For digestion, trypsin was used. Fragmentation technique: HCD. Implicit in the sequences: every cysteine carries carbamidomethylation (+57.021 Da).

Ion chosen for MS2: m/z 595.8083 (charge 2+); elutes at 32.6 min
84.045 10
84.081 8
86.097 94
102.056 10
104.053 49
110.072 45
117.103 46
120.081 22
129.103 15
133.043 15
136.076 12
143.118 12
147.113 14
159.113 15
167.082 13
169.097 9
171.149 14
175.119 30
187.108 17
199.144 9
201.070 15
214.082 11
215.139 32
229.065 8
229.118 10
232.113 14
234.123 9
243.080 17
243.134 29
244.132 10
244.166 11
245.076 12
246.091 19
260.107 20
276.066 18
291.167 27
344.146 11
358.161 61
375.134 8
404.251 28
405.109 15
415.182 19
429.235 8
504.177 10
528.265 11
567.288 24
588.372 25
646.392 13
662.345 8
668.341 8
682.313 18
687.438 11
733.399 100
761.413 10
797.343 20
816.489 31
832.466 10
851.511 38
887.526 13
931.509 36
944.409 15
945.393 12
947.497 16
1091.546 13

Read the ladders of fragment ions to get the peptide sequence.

Precursor m/z = 595.8083, charge = 2+, neutral mass = 1189.602 Da.

For the y series, read from the C-terminus and start from water plus a proton (19.018):
y1 147.113: +128.095 = K
y3 291.167: +144.054 = a gap consistent with G + S
y4 404.251: +113.084 = L/I
y6 588.372: +184.121 = a gap consistent with A + L/I
y7 687.438: +99.066 = V
y8 816.489: +129.051 = E
y9 931.509: +115.020 = D
y10 1091.546: +160.037 = C(+57.02)
What is left from the last y ion to MH+: 99.06 = V

The b series is read from the N-terminus and starts from a proton (1.007):
b2 260.107: +259.100 = a gap consistent with C(+57.02) + V, or M + Q
b3 375.134: +115.027 = D
b4 504.177: +129.043 = E

What the steps support is VCDEV<gap 184.121>L<gap 144.054>K; they leave the rest open. L stands for leucine or isoleucine, which have the same mass.

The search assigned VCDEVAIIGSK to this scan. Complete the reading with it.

Gap 184.121 -> AI (184.121)
Gap 144.054 -> GS (144.053)
Peptide mass: 1189.601 Da (calculated).

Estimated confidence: 99%
Peak assignments:
ion	m/z
immonium L/I	86.097
y9	931.509
y8	816.489
y4	404.251
y3	291.167
y6	588.372
b2	260.107
internal-DEVA	415.182
y1-H2O	129.103
immonium C(cam)	133.043
internal-CDE	405.109
a2	232.113
y1	147.113
y10	1091.546
y7	687.438
internal-DEV	344.146
immonium E-H2O	84.045
b4	504.177
immonium E	102.056
immonium K-NH3	84.081
b3	375.134